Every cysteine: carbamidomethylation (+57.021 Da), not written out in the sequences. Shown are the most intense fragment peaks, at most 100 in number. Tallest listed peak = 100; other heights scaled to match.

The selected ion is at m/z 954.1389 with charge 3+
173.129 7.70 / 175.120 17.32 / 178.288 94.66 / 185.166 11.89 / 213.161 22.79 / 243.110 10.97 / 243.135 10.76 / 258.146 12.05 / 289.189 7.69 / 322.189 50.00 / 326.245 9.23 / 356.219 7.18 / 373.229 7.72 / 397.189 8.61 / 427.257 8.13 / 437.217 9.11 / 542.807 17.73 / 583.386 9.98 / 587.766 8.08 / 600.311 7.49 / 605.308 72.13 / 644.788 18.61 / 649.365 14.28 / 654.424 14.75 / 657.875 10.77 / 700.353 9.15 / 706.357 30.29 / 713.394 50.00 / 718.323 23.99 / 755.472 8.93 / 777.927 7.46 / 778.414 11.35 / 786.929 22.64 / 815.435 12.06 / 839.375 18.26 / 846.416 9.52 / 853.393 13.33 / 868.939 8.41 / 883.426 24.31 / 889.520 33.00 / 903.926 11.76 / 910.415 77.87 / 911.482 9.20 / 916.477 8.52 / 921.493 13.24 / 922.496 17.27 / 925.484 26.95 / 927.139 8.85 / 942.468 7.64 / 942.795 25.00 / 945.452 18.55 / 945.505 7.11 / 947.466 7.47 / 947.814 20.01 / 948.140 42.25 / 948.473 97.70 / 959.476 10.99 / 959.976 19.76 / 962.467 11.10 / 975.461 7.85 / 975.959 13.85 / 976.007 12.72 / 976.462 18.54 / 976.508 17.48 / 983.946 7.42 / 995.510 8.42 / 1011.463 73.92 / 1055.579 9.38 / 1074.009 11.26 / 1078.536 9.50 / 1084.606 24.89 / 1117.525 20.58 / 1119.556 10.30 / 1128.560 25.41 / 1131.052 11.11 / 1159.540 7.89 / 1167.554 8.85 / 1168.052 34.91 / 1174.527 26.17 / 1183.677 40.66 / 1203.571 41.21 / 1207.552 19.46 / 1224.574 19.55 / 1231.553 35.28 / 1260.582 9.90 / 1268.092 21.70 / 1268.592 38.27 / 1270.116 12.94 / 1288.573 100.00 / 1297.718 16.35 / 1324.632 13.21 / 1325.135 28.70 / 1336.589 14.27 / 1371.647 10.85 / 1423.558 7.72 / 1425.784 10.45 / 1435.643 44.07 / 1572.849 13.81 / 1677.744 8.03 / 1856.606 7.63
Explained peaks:
175.120	y1 +R
322.189	y2 +F
437.217	y3 +D
605.308	y5 +PA
706.357	y6 +T
853.393	y7 +M(ox)
910.415	y8 +G
1011.463	y9 +T
1174.527	y10 +Y
587.766	y10++
1231.553	y11 +G
1288.573	y12 +G
644.788	y12++
1435.643	y13 +F
718.323	y13++
1677.744	y15 +NQ
839.375	y15++
1260.582	y23++
583.386	b5
654.424	b6 +A
755.472	b7 +T
1084.606	b10 +SNQ
542.807	b10++
1183.677	b11 +V
1297.718	b12 +N
649.365	b12++
1425.784	b13 +Q
713.394	b13++
1572.849	b14 +F
786.929	b14++
815.435	b15++ +G
925.484	b17++ +GY
976.007	b18++ +T
1128.560	b21++ +GM(ox)T
1270.116	b24++ +PAD
846.416	y8-CH4SO
947.466	y9-CH4SO
1167.554	y11-CH4SO
1224.574	y12-CH4SO
1371.647	y13-CH4SO
777.927	b14-H2O++
778.414	b14-NH3++
916.477	b17-H2O++
995.510	b19-H2O++
1119.556	b21-H2O++
948.140	p-H2O+++
948.473	p-NH3+++
185.166	VL-CO internal
213.161	VL internal
243.110	NQ internal
243.135	IE internal
326.245	VLI internal
356.219	LIE internal
427.257	LIEA internal
976.508	b18++ M+1
Best hit: KVLIEATSNQVNQFGGYTGM(ox)TPADFR
Confidence in the match: almost certain
Modifications: oxidation on M20
Elemental formula: C125H194N34O41S
Calculated monoisotopic mass: 2859.3861 Da
Error: +3.0 ppm
Share of listed intensity explained: 63%
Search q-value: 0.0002
Protein: D-tagatose-1,6-bisphosphate aldolase subunit GatZ (gatZ, Q8X7H4)
Location: 40-65
Organism: Escherichia coli
Precursor neutral mass: 2859.395 Da
Stretches of unproven order: K1-L3, I4-E5, S8-Q10, P22-A23

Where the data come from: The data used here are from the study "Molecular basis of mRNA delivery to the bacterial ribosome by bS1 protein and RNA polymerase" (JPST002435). The analysed material came from Escherichia coli. Recorded for this sample: fraction: peptide SEC fraction 8. Cleaved with trypsin. MS/MS on Orbitrap Fusion Lumos, fragmentation by HCD.